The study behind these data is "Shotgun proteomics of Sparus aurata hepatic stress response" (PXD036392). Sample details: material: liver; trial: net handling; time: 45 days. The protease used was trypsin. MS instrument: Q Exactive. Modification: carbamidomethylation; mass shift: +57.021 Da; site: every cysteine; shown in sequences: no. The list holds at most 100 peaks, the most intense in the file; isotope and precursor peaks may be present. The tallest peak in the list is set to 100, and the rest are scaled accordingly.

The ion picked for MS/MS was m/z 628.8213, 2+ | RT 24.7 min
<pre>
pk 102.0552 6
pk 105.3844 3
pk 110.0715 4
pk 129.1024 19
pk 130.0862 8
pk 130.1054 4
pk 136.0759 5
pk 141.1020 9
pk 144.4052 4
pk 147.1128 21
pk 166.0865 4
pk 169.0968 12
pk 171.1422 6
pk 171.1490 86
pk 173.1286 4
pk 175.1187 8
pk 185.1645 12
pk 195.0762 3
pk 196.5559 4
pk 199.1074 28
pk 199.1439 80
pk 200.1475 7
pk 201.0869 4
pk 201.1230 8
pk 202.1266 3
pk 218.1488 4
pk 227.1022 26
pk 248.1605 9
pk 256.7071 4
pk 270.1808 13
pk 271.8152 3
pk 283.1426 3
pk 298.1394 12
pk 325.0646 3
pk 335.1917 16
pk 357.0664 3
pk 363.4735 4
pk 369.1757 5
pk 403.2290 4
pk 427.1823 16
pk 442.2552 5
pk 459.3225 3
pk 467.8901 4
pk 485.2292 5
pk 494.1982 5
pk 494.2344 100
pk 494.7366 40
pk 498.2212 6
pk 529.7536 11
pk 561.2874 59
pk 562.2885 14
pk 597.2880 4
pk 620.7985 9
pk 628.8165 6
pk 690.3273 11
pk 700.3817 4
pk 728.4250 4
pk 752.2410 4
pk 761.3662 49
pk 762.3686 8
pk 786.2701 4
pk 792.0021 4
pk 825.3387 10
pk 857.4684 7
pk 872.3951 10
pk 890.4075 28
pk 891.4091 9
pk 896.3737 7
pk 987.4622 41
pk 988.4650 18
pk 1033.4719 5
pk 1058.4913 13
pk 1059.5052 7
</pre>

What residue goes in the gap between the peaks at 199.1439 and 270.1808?
Peak-to-peak difference 71.0369; matches alanine (A), residue mass 71.0371.

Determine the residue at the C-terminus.
Lysine, K.

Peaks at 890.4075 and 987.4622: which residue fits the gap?
The two peaks differ by 97.0547; this matches proline (P), residue mass 97.0528.

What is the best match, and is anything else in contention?
1. VVAPEAEPESTK, 0.99

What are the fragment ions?
102.0552 → imm. E
129.1024 → y1-18
130.0862 → y1-17
130.1054 → y1-18 isotope
141.1020 → AP-28 internal
147.1128 → y1
169.0968 → AP internal
171.1490 → a2
199.1074 → PE-28 internal
199.1439 → b2
200.1475 → b2 isotope
201.0869 → EA internal
227.1022 → PE internal
248.1605 → y2
270.1808 → b3
298.1394 → APE internal
335.1917 → y3
369.1757 → APEA internal
427.1823 → PEAE internal
485.2292 → y9-18^2+
494.2344 → y9^2+
494.7366 → y9^2+ isotope
529.7536 → y10^2+
561.2874 → y5
562.2885 → y5 isotope
628.8165 → precursor^2+
690.3273 → y6
761.3662 → y7
762.3686 → y7 isotope
872.3951 → y8-18
890.4075 → y8
891.4091 → y8 isotope
987.4622 → y9
988.4650 → y9 isotope
1058.4913 → y10